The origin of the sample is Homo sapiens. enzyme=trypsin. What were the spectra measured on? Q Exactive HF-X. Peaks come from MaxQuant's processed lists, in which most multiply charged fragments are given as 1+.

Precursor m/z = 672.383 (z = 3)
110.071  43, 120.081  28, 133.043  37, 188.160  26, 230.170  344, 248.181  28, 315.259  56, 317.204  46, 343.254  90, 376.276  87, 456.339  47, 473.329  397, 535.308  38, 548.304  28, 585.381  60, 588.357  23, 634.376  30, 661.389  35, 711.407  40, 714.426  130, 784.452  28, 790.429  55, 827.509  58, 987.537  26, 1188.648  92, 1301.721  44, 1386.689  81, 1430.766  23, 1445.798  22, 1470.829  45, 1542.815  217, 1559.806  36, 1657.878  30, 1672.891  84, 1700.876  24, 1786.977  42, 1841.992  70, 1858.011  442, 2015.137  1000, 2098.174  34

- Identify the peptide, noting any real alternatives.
  (+229.16)-LLEEIC(+57.02)NLGRDPK(+229.16) (secure, 99%)

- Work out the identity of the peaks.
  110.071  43 [n/a], 120.081  28 [n/a], 133.043  37 [imm. C(cam)], 188.160  26 [n/a], 230.170  344 [tag ion], 248.181  28 [n/a], 315.259  56 [a1], 317.204  46 [n/a], 343.254  90 [b1], 376.276  87 [y1], 456.339  47 [b2], 473.329  397 [y2], 535.308  38 [n/a], 548.304  28 [n/a], 585.381  60 [b3], 588.357  23 [y3], 634.376  30 [n/a], 661.389  35 [n/a], 711.407  40 [n/a], 714.426  130 [b4], 784.452  28 [y5-NH3], 790.429  55 [n/a], 827.509  58 [b5], 987.537  26 [b6], 1188.648  92 [n/a], 1301.721  44 [y9], 1386.689  81 [n/a], 1430.766  23 [y10], 1445.798  22 [n/a], 1470.829  45 [n/a], 1542.815  217 [b11], 1559.806  36 [y11], 1657.878  30 [n/a], 1672.891  84 [y12], 1700.876  24 [n/a], 1786.977  42 [n/a], 1841.992  70 [n/a], 1858.011  442 [n/a], 2015.137  1000 [prec], 2098.174  34 [n/a]

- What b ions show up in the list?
  b1, b2, b3, b4, b5, b6 and b11.

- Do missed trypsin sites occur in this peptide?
  Missed after R10; count 1.

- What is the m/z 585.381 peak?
  The ion observed at m/z 585.381 is b3. It represents the first 3 residues (LLE), charge 1+.